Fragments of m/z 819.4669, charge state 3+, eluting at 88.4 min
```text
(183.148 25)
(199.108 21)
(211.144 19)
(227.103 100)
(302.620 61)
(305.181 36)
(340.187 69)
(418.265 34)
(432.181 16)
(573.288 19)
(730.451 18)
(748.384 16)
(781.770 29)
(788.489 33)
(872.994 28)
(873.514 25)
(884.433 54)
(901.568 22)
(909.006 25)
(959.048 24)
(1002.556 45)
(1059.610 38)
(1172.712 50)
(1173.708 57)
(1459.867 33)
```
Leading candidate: IPEISTAGDISTVSAILKEILSAK, probability 0.99
Calculated mass: 2455.3785 Da
Precursor mass error: +0.1 ppm
Matched intensity: 76%
Bonds covered: 13 of 23
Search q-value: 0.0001
Protein: ABC transporter domain-containing protein (ASPBRDRAFT_29354, A0A1L9UKX1)
Residues: 345-368
Stretches of unproven order: T6-A7, G8-D9, S11-V13, S14-I16, K18-I20, S22-K24
Peak labels: 305.181 y3 +SAK, 418.265 y4 +L, 788.489 y7 +KEI, 901.568 y8 +L, 1172.712 y11 +SAI, 1459.867 y14 +STV, 872.994 y17²⁺ +GDI, 959.048 y19²⁺ +TA, 1002.556 y20²⁺ +S, 781.770 y23³⁺ +PEI, 211.144 b2 +IP, 340.187 b3 +E, 884.433 b9, 183.148 a2, 199.108 int. PE-CO, 227.103 int. PE, 1173.708 y11 M+1

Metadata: Origin (species): Aspergillus brasiliensis CBS 101740. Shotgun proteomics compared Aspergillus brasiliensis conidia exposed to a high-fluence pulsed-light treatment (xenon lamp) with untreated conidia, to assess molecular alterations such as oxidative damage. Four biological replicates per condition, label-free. The sample: strain: CBS 101740; material: conidia; treatment: untreated control; dose: 0 J/cm2. Protein cleavage by trypsin. Spectra from Q Exactive HF.